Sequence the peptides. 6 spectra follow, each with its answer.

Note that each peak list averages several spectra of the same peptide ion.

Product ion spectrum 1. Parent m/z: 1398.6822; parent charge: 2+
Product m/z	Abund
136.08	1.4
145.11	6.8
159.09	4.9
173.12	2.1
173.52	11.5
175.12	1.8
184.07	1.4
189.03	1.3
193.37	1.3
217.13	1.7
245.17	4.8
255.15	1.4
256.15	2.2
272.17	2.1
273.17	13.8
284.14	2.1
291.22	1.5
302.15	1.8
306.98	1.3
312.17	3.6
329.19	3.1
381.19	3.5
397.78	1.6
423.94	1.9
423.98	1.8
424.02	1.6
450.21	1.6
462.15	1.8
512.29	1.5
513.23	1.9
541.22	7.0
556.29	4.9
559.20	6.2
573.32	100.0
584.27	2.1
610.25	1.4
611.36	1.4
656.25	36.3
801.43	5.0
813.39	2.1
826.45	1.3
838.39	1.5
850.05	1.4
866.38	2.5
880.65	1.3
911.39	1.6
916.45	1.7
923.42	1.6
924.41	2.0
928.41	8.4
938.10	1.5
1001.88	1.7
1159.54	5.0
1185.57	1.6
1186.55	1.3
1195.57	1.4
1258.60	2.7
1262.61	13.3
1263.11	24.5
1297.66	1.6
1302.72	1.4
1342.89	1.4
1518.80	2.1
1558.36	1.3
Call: [+144.1021]-QPPWC[+57.0215]DPLGPFVVGGEDLDPFGPR 0.99
Modifications: an iTRAQ 4-plex tag on the N-terminus and carbamidomethylation on C5
Stretches of unproven order: P2-C5, P7-G9, P10-V12, G14-E16, L18-D19, P20-F21
Fragment matches: 145.11 is cleaved tag; 159.09 is W immonium; 175.12 is y1; 245.17 is a1; 255.15 is y2-NH3; 256.15 is internal-PW-CO; 272.17 is y2; 273.17 is b1; 284.14 is internal-PW; 302.15 is internal-GPF; 312.17 is y3-NH3; 329.19 is y3; 381.19 is internal-PPW; 462.15 is internal-WC[+57.0215]D; 512.29 is internal-PLGPF; 541.22 is internal-PPWC[+57.0215]; 556.29 is y5-NH3; 559.20 is internal-PWC[+57.0215]D; 573.32 is y5; 611.36 is internal-PLGPFV; 656.25 is internal-PPWC[+57.0215]D; 801.43 is y7; 813.39 is b5; 911.39 is b6-NH3; 916.45 is y8; 928.41 is b6; 1159.54 is y11; 1195.57 is b9; 1258.60 is y12; 1262.61 is y23++; 1263.11 is y23++ isotope

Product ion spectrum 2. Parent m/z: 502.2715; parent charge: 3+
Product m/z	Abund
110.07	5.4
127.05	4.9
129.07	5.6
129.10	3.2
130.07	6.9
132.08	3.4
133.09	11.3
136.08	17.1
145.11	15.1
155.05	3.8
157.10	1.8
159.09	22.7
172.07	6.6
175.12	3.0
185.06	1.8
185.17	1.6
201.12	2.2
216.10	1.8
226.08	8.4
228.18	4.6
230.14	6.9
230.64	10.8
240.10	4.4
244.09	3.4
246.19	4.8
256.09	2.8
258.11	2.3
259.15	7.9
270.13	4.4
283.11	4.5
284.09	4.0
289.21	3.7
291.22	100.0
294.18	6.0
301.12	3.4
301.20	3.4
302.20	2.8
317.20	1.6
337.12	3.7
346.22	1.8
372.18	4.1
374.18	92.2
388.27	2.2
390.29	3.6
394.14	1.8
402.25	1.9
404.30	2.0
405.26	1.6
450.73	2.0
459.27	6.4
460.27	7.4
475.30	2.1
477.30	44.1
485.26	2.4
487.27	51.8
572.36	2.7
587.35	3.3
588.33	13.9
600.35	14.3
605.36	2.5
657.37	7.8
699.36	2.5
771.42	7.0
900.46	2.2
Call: [+144.1021]-NDILGNEQWK[+144.1021] 0.99
Modifications: an iTRAQ 4-plex tag on the N-terminus and an iTRAQ 4-plex tag on K10
Stretches of unproven order: none
Fragment matches: 145.11 is cleaved tag; 159.09 is W immonium; 172.07 is internal-GN; 216.10 is internal-NE-CO; 226.08 is internal-NE-H2O; 230.64 is y2-NH3++; 240.10 is internal-EQ-H2O; 244.09 is internal-NE; 258.11 is internal-EQ; 259.15 is b1; 283.11 is internal-GNE-H2O; 291.22 is y1; 301.12 is internal-GNE; 374.18 is b2; 459.27 is a3; 460.27 is y2-NH3; 477.30 is y2; 487.27 is b3; 572.36 is a4; 587.35 is y3-H2O; 588.33 is y3-NH3; 600.35 is b4; 605.36 is y3; 657.37 is b5; 771.42 is b6; 900.46 is b7

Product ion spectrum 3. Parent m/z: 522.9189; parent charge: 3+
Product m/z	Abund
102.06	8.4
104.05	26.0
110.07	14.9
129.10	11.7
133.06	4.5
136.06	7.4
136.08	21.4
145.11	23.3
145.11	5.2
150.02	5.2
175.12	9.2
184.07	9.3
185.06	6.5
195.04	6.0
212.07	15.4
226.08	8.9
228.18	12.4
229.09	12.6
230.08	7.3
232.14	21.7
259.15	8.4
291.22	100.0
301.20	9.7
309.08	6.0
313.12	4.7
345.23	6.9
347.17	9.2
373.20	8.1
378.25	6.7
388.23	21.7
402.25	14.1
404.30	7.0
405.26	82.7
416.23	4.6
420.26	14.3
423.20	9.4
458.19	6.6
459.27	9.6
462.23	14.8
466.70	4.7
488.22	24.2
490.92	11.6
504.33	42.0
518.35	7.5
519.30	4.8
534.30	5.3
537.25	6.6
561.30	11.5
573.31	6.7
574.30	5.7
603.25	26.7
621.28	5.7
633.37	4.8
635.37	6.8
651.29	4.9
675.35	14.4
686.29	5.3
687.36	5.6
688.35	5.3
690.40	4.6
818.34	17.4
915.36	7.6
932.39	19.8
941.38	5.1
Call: [+144.1021]-NNDDTNNMVNK[+144.1021] 0.99
Modifications: an iTRAQ 4-plex tag on the N-terminus and an iTRAQ 4-plex tag on K11
Stretches of unproven order: T5-N6
Fragment matches: 104.05 is M immonium; 145.11 is cleaved tag; 229.09 is internal-NN; 230.08 is internal-ND; 259.15 is b1; 291.22 is y1; 373.20 is b2; 388.23 is y2-NH3; 405.26 is y2; 488.22 is b3; 504.33 is y3; 603.25 is b4; 635.37 is y4; 686.29 is b5-H2O; 818.34 is b6; 915.36 is b7-NH3; 932.39 is b7

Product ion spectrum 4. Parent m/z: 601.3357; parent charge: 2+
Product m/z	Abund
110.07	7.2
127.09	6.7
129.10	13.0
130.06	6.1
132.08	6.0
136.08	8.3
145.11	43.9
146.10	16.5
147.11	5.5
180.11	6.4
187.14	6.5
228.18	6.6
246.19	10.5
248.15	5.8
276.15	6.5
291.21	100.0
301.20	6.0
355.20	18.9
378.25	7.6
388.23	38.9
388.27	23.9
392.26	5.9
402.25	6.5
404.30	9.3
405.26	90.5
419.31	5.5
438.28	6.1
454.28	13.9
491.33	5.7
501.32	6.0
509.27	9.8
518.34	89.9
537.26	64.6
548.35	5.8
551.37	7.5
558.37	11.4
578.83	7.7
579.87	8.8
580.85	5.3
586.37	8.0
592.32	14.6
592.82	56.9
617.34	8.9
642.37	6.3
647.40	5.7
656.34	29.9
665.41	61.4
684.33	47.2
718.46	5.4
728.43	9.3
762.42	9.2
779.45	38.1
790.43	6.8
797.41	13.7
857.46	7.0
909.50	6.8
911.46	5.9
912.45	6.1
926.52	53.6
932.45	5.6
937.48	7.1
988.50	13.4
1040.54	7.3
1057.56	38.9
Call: [+144.1021]-MFNFLNK[+144.1021] 0.99
Modifications: an iTRAQ 4-plex tag on the N-terminus and an iTRAQ 4-plex tag on K7
Stretches of unproven order: none
Fragment matches: 145.11 is cleaved tag; 248.15 is a1; 276.15 is b1; 291.21 is y1; 388.23 is y2-NH3; 405.26 is y2; 501.32 is y3-NH3; 509.27 is a3; 518.34 is y3; 537.26 is b3; 592.82 is parent-NH3++; 647.40 is y4-H2O; 656.34 is a4; 665.41 is y4; 684.33 is b4; 762.42 is y5-NH3; 779.45 is y5; 797.41 is b5; 909.50 is y6-NH3; 911.46 is b6; 912.45 is b6 isotope; 926.52 is y6

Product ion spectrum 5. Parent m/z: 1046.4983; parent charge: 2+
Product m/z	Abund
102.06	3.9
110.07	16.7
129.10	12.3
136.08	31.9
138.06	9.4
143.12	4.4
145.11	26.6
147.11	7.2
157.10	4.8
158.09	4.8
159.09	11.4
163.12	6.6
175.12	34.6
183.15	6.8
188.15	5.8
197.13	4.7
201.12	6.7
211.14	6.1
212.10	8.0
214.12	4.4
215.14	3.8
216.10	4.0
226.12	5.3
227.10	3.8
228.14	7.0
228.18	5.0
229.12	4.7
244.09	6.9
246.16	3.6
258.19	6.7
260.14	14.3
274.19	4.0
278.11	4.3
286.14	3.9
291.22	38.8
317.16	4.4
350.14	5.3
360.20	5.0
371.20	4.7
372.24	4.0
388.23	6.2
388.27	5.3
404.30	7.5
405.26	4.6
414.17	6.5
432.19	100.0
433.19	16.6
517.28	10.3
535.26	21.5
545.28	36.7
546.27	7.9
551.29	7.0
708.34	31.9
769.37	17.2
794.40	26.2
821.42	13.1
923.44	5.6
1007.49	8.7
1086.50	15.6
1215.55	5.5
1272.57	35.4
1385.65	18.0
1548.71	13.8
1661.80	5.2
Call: [+144.1021]-NGDIYLGEYEGWYNVR 0.99
Modifications: an iTRAQ 4-plex tag on the N-terminus
Stretches of unproven order: N1-D3, G11-W12
Fragment matches: 102.06 is E immonium; 136.08 is Y immonium; 145.11 is cleaved tag; 158.09 is y1-NH3; 159.09 is W immonium; 175.12 is y1; 274.19 is y2; 286.14 is internal-GDI; 350.14 is internal-GEY; 371.20 is y3-NH3; 388.23 is y3; 414.17 is b3-NH3; 551.29 is y4; 794.40 is y6; 923.44 is y7; 1086.50 is y8; 1215.55 is y9; 1272.57 is y10; 1385.65 is y11; 1548.71 is y12; 1661.80 is y13

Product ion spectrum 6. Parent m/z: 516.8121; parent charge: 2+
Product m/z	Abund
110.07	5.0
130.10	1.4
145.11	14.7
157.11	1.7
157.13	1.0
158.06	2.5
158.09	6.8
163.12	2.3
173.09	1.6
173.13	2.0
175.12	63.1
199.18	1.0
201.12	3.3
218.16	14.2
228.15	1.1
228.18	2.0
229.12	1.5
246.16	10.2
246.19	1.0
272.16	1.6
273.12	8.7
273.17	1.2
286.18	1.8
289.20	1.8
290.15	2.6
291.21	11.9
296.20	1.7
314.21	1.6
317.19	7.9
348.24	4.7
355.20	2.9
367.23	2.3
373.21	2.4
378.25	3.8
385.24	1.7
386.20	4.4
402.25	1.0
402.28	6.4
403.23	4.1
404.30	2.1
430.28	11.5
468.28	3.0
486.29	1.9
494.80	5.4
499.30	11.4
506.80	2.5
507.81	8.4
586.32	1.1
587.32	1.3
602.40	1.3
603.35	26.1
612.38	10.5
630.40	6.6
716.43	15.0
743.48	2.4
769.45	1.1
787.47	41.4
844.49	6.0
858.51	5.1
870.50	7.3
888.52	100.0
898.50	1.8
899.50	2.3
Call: [+144.1021]-TALSLIDR 0.99
Modifications: an iTRAQ 4-plex tag on the N-terminus
Stretches of unproven order: S4-L5
Fragment matches: 145.11 is cleaved tag; 157.11 is y1-H2O; 158.09 is y1-NH3; 173.13 is internal-LS-CO; 175.12 is y1; 201.12 is internal-LS; 218.16 is a1; 229.12 is internal-ID; 246.16 is b1; 272.16 is internal-ALS; 273.12 is y2-NH3; 289.20 is a2; 290.15 is y2; 296.20 is internal-LSL-H2O; 314.21 is internal-LSL; 317.19 is b2; 385.24 is internal-ALSL; 386.20 is y3-NH3; 402.28 is a3; 403.23 is y3; 430.28 is b3; 499.30 is b4-H2O; 507.81 is parent-H2O++; 586.32 is y5-NH3; 602.40 is a5; 603.35 is y5; 612.38 is b5-H2O; 630.40 is b5; 716.43 is y6; 743.48 is b6; 769.45 is y7-H2O; 787.47 is y7; 858.51 is b7

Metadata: The analysed material came from Plasmodium falciparum. Fragmentation method: HCD.